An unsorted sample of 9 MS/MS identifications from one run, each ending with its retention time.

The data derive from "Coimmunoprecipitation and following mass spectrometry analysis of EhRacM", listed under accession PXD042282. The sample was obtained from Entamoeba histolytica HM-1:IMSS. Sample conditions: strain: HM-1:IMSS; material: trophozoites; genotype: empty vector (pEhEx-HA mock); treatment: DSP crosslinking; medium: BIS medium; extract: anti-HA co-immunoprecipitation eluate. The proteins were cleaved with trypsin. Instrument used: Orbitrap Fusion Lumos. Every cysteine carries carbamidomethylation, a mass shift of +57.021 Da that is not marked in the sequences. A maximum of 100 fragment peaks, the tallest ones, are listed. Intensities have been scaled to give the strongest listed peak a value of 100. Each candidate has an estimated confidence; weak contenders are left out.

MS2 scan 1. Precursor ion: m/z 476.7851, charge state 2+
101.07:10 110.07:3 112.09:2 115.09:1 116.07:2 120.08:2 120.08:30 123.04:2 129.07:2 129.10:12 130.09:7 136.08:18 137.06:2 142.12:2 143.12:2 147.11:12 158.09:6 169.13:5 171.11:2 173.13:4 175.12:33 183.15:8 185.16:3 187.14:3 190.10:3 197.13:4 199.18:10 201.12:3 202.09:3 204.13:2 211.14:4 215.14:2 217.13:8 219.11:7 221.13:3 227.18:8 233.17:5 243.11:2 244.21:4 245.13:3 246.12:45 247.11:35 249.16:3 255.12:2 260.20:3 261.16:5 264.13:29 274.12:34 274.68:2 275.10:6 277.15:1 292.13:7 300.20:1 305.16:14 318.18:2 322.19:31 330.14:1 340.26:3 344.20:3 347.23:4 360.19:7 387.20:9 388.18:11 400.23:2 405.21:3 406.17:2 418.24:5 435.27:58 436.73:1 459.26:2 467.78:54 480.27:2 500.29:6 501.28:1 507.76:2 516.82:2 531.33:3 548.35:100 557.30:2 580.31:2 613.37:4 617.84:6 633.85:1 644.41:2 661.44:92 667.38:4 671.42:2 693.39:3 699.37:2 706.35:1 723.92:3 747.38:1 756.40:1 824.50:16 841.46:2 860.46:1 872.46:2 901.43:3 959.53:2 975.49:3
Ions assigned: 175.12 is y1; 322.19 is y2; 435.27 is y3; 548.35 is y4; 274.68 is y4^2; 661.44 is y5; 824.50 is y6; 292.13 is b2; 405.21 is b3; 158.09 is y1-NH3; 305.16 is y2-NH3; 418.24 is y3-NH3; 531.33 is y4-NH3; 644.41 is y5-NH3; 274.12 is b2-H2O; 275.10 is b2-NH3; 387.20 is b3-H2O; 388.18 is b3-NH3; 500.29 is b4-H2O; 501.28 is b4-NH3; 613.37 is b5-H2O; 101.07 is a1; 264.13 is a2; 467.78 is precursor-H2O^2; 199.18 is internal IL-CO; 227.18 is internal IL; 233.17 is internal LF-CO; 249.16 is internal YI-CO; 261.16 is internal LF; 277.15 is internal YI; 340.26 is internal ILL; 112.09 is immonium R-NH3; 120.08 is immonium F; 136.08 is immonium Y
Candidate: QYILLFR
Estimated confidence: near certain
Alternative assignments: nothing close
RT: 71.1 min

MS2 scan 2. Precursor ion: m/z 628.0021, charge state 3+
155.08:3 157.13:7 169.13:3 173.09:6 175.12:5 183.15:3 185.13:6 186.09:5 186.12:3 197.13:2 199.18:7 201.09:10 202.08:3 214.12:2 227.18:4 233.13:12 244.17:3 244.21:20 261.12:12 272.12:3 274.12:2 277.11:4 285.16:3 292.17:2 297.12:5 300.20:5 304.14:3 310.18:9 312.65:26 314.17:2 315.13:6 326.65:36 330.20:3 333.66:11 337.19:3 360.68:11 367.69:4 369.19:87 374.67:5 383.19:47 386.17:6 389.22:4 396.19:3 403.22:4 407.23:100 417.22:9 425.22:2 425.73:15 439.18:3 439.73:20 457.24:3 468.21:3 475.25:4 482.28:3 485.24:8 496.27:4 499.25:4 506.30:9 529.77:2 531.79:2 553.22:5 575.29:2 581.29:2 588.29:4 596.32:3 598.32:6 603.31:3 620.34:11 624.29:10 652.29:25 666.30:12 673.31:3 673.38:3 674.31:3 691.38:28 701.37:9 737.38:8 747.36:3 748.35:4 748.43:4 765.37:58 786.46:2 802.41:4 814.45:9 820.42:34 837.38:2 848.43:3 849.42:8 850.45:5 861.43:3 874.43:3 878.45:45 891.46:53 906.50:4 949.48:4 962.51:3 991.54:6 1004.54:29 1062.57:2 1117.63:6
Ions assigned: 310.18 is y2; 407.23 is y3; 506.30 is y4; 620.34 is y5; 691.38 is y6; 820.42 is y7; 891.46 is y8; 1004.54 is y9; 1117.63 is y10; 666.30 is b6; 333.66 is b6^2; 765.37 is b7; 383.19 is b7^2; 878.45 is b8; 439.73 is b8^2; 991.54 is b9; 496.27 is b9^2; 1062.57 is b10; 531.79 is b10^2; 596.32 is b11^2; 292.17 is y2-H2O; 389.22 is y3-H2O; 603.31 is y5-NH3; 802.41 is y7-H2O; 874.43 is y8-NH3; 701.37 is b7-CH4SO; 747.36 is b7-H2O; 748.35 is b7-NH3; 374.67 is b7-NH3^2; 814.45 is b8-CH4SO; 861.43 is b8-NH3; 183.15 is a2; 737.38 is a7; 850.45 is a8; 155.08 is internal PG; 157.13 is internal LA-CO; 169.13 is internal VP-CO; 173.09 is internal AE-CO; 185.13 is internal LA; 186.09 is internal AN; 186.12 is internal NV-CO; 197.13 is internal VP; 199.18 is internal LL-CO; 201.09 is internal AE; 214.12 is internal NV; 227.18 is internal LL; 233.13 is internal PY-CO; 261.12 is internal PY; 272.12 is internal AEA; 285.16 is internal ANV; 297.12 is internal EAN-H2O; 314.17 is internal LAE; 315.13 is internal EAN; 386.17 is internal AEAN; 439.18 is internal PGHM(ox); 553.22 is internal PGHM(ox)N; 652.29 is internal PGHM(ox)NV
Candidate: LPGHM(ox)NVLLAEANVPYK
Estimated confidence: near certain
Alternative assignments: nothing close
RT: 58.6 min

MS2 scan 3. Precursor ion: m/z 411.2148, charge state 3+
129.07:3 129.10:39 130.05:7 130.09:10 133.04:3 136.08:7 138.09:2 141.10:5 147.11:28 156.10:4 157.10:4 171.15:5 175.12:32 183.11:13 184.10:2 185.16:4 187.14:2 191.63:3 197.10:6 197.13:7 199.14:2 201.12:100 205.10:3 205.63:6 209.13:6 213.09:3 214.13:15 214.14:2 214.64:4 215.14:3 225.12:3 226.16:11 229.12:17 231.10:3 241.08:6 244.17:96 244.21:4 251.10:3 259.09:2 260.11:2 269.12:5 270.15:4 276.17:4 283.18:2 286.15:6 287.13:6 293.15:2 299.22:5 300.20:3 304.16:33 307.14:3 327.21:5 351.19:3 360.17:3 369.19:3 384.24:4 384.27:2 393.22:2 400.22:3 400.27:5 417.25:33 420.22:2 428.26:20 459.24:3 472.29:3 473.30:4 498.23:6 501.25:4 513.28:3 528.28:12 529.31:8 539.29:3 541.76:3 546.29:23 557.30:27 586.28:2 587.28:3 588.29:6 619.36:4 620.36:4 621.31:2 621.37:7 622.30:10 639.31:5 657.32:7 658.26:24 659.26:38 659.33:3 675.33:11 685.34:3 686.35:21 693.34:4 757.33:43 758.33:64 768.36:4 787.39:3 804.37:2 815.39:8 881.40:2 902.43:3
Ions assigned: 175.12 is y1; 304.16 is y2; 417.25 is y3; 209.13 is y3^2; 546.29 is y4; 675.33 is y5; 804.37 is y6; 214.13 is b2; 327.21 is b3; 428.26 is b4; 214.64 is b4^2; 557.30 is b5; 686.35 is b6; 815.39 is b7; 286.15 is y2-H2O; 287.13 is y2-NH3; 400.22 is y3-NH3; 528.28 is y4-H2O; 657.32 is y5-H2O; 197.10 is b2-NH3; 205.63 is b4-H2O^2; 539.29 is b5-H2O; 270.15 is b5-H2O^2; 299.22 is a3; 400.27 is a4; 529.31 is a5; 787.39 is a7
Candidate: GRLTEEEIER
Estimated confidence: near certain
Alternative assignments: nothing close
RT: 32.8 min

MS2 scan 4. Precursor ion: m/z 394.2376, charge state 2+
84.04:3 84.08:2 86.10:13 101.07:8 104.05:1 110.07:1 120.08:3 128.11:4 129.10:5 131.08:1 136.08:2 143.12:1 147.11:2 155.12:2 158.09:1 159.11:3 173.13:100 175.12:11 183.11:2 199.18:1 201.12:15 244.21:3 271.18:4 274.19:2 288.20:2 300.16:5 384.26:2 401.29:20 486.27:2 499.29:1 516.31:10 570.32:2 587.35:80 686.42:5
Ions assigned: 175.12 is y1; 288.20 is y2; 401.29 is y3; 516.31 is y4; 587.35 is y5; 686.42 is y6; 201.12 is b2; 158.09 is y1-NH3; 271.18 is y2-NH3; 384.26 is y3-NH3; 499.29 is y4-NH3; 570.32 is y5-NH3; 183.11 is b2-H2O; 173.13 is a2; 300.16 is internal ADL; 86.10 is immonium L/I
Candidate: TVADLIR
Estimated confidence: near certain
Alternative assignments: nothing close
RT: 48.9 min

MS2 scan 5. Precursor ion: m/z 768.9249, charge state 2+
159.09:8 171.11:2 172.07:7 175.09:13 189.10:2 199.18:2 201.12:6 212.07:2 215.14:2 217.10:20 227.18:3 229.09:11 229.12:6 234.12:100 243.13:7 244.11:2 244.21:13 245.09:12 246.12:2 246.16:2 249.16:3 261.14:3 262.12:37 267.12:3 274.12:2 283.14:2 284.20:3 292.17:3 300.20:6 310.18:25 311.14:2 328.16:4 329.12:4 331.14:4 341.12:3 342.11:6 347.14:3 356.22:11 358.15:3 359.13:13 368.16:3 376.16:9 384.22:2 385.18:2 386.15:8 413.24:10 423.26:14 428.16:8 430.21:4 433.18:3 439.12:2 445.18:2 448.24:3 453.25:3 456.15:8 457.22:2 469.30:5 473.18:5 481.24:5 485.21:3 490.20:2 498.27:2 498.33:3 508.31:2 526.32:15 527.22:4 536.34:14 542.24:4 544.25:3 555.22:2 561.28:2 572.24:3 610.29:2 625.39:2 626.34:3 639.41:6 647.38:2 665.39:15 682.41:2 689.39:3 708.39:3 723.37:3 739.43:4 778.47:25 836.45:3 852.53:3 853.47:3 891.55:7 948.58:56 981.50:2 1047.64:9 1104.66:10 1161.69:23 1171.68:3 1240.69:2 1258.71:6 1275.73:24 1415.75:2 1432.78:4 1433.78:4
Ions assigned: 310.18 is y2; 423.26 is y3; 536.34 is y4; 665.39 is y5; 778.47 is y6; 891.55 is y7; 948.58 is y8; 1047.64 is y9; 1104.66 is y10; 1161.69 is y11; 1275.73 is y12; 262.12 is b2; 376.16 is b3; 433.18 is b4; 490.20 is b5; 292.17 is y2-H2O; 647.38 is y5-H2O; 1258.71 is y12-NH3; 244.11 is b2-H2O; 245.09 is b2-NH3; 358.15 is b3-H2O; 359.13 is b3-NH3; 473.18 is b5-NH3; 572.24 is b6-NH3; 234.12 is a2; 171.11 is internal GI; 172.07 is internal NG; 199.18 is internal II-CO; 215.14 is internal IE-CO; 227.18 is internal II; 229.09 is internal NGG; 243.13 is internal IE; 284.20 is internal GII; 328.16 is internal NGGV; 356.22 is internal IIE; 413.24 is internal GIIE; 469.30 is internal IIEL
Candidate: NFNGGVGIIELLYK
Estimated confidence: near certain
Alternative assignments: nothing close
RT: 85.7 min

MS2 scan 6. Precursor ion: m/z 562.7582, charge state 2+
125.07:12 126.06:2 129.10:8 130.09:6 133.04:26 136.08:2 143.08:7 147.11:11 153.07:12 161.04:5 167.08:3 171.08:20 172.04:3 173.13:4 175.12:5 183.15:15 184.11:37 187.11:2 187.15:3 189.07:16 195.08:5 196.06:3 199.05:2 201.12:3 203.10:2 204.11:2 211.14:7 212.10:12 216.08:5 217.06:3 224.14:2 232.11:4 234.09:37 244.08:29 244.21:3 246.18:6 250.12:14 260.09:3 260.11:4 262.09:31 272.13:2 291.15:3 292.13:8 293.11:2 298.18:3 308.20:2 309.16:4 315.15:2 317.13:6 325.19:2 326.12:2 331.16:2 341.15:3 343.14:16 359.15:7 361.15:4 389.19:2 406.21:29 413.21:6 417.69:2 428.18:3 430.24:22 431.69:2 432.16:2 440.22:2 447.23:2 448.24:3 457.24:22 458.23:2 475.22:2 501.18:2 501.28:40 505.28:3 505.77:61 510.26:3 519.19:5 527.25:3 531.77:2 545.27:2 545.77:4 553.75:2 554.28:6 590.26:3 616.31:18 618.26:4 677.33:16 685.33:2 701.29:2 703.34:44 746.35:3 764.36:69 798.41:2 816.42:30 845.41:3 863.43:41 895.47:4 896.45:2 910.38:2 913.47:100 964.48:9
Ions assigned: 147.11 is y1; 246.18 is y2; 406.21 is y3; 505.28 is y4; 677.33 is y6; 764.36 is y7; 863.43 is y8; 964.48 is y9; 262.09 is b2; 361.15 is b3; 129.10 is y1-H2O; 130.09 is y1-NH3; 389.19 is y3-NH3; 545.27 is y5-NH3; 746.35 is y7-H2O; 845.41 is y8-H2O; 244.08 is b2-H2O; 343.14 is b3-H2O; 701.29 is b7-H2O; 133.04 is a1; 234.09 is a2; 553.75 is precursor-H2O^2; 260.09 is internal SDG; 272.13 is internal DGV; 317.13 is internal GVC; 359.15 is internal VSDG; 432.16 is internal DGVC
Candidate: CTVSDGVCVK
Estimated confidence: near certain
Alternative assignments: nothing close
Looks chimeric with: NPPLSDAPGTR, 2+, precursor 562.79. Ions: 175.12 is y1; 212.10 is b2; 309.16 is b3; 430.24 is y4; 501.28 is y5; 616.31 is y6; 703.34 is y7; 816.42 is y8; 913.47 is y9
RT: 33.3 min

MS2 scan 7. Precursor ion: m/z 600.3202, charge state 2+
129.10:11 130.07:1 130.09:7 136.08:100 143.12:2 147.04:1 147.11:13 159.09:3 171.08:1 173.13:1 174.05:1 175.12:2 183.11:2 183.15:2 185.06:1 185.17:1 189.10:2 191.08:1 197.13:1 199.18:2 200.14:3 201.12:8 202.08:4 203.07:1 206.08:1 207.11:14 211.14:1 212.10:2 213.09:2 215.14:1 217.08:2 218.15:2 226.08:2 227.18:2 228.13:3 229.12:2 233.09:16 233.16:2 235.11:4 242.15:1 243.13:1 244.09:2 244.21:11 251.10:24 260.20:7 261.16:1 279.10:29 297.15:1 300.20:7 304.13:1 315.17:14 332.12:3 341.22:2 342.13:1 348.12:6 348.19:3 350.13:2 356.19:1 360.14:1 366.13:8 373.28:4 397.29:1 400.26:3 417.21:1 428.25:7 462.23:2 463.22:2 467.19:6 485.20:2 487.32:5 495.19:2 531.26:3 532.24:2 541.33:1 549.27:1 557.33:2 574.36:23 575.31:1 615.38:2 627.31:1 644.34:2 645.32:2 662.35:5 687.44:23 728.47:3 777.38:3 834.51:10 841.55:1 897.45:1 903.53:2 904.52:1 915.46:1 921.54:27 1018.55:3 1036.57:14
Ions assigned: 147.11 is y1; 260.20 is y2; 373.28 is y3; 487.32 is y4; 574.36 is y5; 687.44 is y6; 834.51 is y7; 921.54 is y8; 1036.57 is y9; 279.10 is b2; 366.13 is b3; 129.10 is y1-H2O; 130.09 is y1-NH3; 557.33 is y5-NH3; 903.53 is y8-H2O; 904.52 is y8-NH3; 1018.55 is y9-H2O; 348.12 is b3-H2O; 495.19 is b4-H2O; 251.10 is a2; 173.13 is internal IS-CO; 183.11 is internal IS-H2O; 185.06 is internal DS-H2O; 199.18 is internal LI-CO; 200.14 is internal NL-CO; 201.12 is internal IS; 202.08 is internal SN; 203.07 is internal DS; 207.11 is internal SF-CO; 227.18 is internal LI; 228.13 is internal NL; 233.16 is internal FI-CO; 235.11 is internal SF; 261.16 is internal FI; 297.15 is internal ISN-H2O; 315.17 is internal ISN; 332.12 is internal DSF-H2O; 341.22 is internal NLI; 348.19 is internal SFI; 350.13 is internal DSF; 428.25 is internal ISNL; 462.23 is internal FISN; 463.22 is internal DSFI; 136.08 is immonium Y
Candidate: YDSFISNLIK
Estimated confidence: near certain
Alternative assignments: nothing close
RT: 74.7 min

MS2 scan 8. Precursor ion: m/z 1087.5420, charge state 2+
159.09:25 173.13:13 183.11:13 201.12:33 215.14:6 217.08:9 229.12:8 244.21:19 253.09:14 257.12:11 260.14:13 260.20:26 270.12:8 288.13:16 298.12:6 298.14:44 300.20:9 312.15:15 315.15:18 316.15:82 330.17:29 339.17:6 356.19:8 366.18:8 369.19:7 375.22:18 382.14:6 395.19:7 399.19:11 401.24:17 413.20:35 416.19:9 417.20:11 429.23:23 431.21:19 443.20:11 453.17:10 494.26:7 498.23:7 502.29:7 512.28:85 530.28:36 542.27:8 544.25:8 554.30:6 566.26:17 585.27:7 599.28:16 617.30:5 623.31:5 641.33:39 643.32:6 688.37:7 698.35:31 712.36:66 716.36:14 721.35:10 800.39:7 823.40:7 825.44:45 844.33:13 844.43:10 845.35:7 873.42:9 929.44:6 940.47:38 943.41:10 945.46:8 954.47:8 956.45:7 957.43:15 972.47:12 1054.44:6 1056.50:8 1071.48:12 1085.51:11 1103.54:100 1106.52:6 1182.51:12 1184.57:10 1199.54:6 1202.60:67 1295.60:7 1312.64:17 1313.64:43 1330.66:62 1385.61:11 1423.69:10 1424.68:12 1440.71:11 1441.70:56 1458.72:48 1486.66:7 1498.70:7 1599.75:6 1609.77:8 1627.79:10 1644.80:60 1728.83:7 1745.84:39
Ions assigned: 260.20 is y2; 375.22 is y3; 512.28 is y4; 641.33 is y5; 712.36 is y6; 825.44 is y7; 940.47 is y8; 1103.54 is y9; 1202.60 is y10; 1330.66 is y11; 1458.72 is y12; 1644.80 is y13; 1745.84 is y14; 873.42 is y14^2; 201.12 is b2; 316.15 is b3; 429.23 is b4; 530.28 is b5; 716.36 is b6; 972.47 is b8; 623.31 is y5-H2O; 1312.64 is y11-H2O; 1313.64 is y11-NH3; 1440.71 is y12-H2O; 1441.70 is y12-NH3; 721.35 is y12-NH3^2; 1728.83 is y14-NH3; 183.11 is b2-H2O; 298.14 is b3-H2O; 698.35 is b6-H2O; 954.47 is b8-H2O; 173.13 is a2; 401.24 is a4; 502.29 is a5; 688.37 is a6; 215.14 is internal LT; 217.08 is internal TD; 229.12 is internal DL; 253.09 is internal HD; 257.12 is internal QQ; 260.14 is internal TW-CO; 270.12 is internal TW-H2O; 288.13 is internal TW; 312.15 is internal TDL-H2O; 315.15 is internal WQ; 330.17 is internal TDL; 356.19 is internal QQV; 366.18 is internal HDI; 382.14 is internal EHD; 416.19 is internal TWQ; 431.21 is internal TDLT; 443.20 is internal WQQ; 453.17 is internal AEHD; 542.27 is internal WQQV; 544.25 is internal TWQQ; 159.09 is immonium W
Candidate: VTDLTWQQVYDIAEHDIK
Estimated confidence: near certain
Alternative assignments: nothing close
RT: 81.4 min

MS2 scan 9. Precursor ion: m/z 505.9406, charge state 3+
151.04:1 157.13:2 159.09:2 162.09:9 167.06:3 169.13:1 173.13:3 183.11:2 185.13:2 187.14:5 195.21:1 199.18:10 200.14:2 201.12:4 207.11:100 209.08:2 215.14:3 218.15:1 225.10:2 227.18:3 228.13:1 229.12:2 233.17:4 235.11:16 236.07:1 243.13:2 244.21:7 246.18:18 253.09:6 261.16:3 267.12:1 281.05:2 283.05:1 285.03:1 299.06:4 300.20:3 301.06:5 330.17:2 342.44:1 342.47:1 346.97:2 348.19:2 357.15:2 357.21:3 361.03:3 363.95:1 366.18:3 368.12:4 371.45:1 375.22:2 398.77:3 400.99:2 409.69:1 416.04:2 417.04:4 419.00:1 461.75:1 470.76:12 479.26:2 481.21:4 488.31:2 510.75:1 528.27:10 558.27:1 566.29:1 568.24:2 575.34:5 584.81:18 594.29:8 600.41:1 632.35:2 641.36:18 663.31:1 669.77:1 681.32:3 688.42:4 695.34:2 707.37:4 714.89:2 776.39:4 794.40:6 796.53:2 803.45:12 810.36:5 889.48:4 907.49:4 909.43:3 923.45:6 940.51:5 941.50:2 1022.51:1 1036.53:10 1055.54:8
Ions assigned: 246.18 is y2; 375.22 is y3; 488.31 is y4; 575.34 is y5; 688.42 is y6; 803.45 is y7; 940.51 is y8; 470.76 is y8^2; 1055.54 is y9; 528.27 is y9^2; 584.81 is y10^2; 641.36 is y11^2; 714.89 is y12^2; 235.11 is b2; 348.19 is b3; 357.21 is y3-H2O; 461.75 is y8-H2O^2; 632.35 is y11-H2O^2; 207.11 is a2; 173.13 is internal LS-CO; 183.11 is internal LS-H2O; 199.18 is internal LL-CO; 201.12 is internal LS; 215.14 is internal LE-CO; 225.10 is internal DH-CO; 227.18 is internal LL; 229.12 is internal LD; 233.17 is internal FL-CO; 243.13 is internal LE; 253.09 is internal DH; 261.16 is internal FL; 330.17 is internal SLE; 366.18 is internal LDH; 368.12 is internal DHD; 479.26 is internal LLDH; 481.21 is internal LDHD
Candidate: SFLLDHDLSLEVK
Estimated confidence: near certain
Alternative assignments: nothing close
RT: 69.7 min